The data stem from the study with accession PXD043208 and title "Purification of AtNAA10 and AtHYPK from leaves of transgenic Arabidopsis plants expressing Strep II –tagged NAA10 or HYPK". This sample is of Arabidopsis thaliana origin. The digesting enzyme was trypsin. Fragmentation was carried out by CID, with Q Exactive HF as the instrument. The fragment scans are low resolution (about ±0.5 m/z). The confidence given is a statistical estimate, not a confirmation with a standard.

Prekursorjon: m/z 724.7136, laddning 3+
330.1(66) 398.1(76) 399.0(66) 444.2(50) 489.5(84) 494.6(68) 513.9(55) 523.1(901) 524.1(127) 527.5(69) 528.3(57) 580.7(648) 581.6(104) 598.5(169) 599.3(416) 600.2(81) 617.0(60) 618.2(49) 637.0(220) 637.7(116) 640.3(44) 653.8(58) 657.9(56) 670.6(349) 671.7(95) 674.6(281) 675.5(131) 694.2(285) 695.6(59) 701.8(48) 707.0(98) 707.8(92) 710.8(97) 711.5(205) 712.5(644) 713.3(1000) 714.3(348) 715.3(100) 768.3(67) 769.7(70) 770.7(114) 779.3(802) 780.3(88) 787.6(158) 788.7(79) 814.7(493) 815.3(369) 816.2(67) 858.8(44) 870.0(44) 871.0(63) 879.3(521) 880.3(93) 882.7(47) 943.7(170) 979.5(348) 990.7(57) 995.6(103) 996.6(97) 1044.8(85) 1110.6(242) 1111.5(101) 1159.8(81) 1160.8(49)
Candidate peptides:
* QSAEEAIGNLN(deam)GTVIGKNTVR: good
* QSAEEAIGNLNGTVIGKN(deam)TVR: speculative
Positional isomers that this scan does not fully resolve.
Modified residues: deamidation on N11 | Molecular formula: C90H154N28O34 | Explained intensity: 53% | Order not fixed by the main ion series: Q1-S2, I7-G8, G12-V14, G16-R21
Peak assignments (best match): 523.1 = y10(2+); 779.3 = y15(2+); 580.7 = y11(2+); 879.3 = y17(2+); 814.7 = y16(2+); 599.3 = b6-17 or y5-18; 979.5 = y19(2+); 694.2 = y13(2+); 674.6 = y6; 1110.6 = b11-18; 637.0 = y12(2+); 943.7 = y18(2+); 787.6 = y7; 675.5 = y6 iso1; 995.6 = b10-18; 1111.5 = b11-18 iso1; 1044.8 = y10; 1159.8 = y11; 788.7 = y7 iso1; 398.1 = b4-18; 768.3 = b8-18; 990.7 = b20-18(2+); 1160.8 = y11 iso1; 870.0 = y17-18(2+)